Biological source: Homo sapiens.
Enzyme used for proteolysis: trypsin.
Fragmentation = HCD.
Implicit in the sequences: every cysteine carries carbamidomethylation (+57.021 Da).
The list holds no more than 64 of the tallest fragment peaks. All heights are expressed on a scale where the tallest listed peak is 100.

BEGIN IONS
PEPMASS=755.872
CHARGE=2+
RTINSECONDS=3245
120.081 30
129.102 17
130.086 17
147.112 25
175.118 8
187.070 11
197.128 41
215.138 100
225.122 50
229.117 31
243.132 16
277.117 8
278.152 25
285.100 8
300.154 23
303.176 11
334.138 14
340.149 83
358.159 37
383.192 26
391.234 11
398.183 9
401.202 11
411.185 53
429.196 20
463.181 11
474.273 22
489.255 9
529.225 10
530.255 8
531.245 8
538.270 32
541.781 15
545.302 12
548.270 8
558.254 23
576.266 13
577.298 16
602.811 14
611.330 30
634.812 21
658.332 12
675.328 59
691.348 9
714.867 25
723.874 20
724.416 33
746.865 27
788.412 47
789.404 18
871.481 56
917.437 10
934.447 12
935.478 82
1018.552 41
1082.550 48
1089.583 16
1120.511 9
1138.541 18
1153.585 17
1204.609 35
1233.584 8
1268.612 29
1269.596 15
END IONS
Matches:
#1 ELDAFFLHM[Oxidation]LMK (99%)
Mods: oxidation on M9
Formula: C70H107N15O18S2
Monoisotopic mass: 1509.7360 Da
Share of listed intensity explained: 84%
Measured neutral mass: 1509.729 Da
Residues the ladder does not order: none
Assigned peaks:
147.112 → y1
278.152 → y2
391.234 → y3
538.270 → y4
675.328 → y5
788.412 → y6
935.478 → y7
1082.550 → y8
541.781 → y8^2
1153.585 → y9
577.298 → y9^2
1268.612 → y10
634.812 → y10^2
691.348 → y11^2
243.132 → b2
358.159 → b3
429.196 → b4
576.266 → b5
1120.511 → b9
1233.584 → b10
129.102 → y1-H2O
130.086 → y1-NH3
474.273 → y4-CH4SO
611.330 → y5-CH4SO
724.416 → y6-CH4SO
871.481 → y7-CH4SO
1018.552 → y8-CH4SO
1089.583 → y9-CH4SO
1204.609 → y10-CH4SO
602.811 → y10-CH4SO^2
225.122 → b2-H2O
340.149 → b3-H2O
411.185 → b4-H2O
558.254 → b5-H2O
215.138 → a2
401.202 → a4
548.270 → a5
723.874 → precursor-CH4SO^2
746.865 → precursor-H2O^2
187.070 → int(DA)
229.117 → int(LD)
285.100 → int(HM[Oxidation])
300.154 → int(LDA)
334.138 → int(DAF)
398.183 → int(LHM[Oxidation])
529.225 → int(HM[Oxidation]LM)
120.081 → Imm-F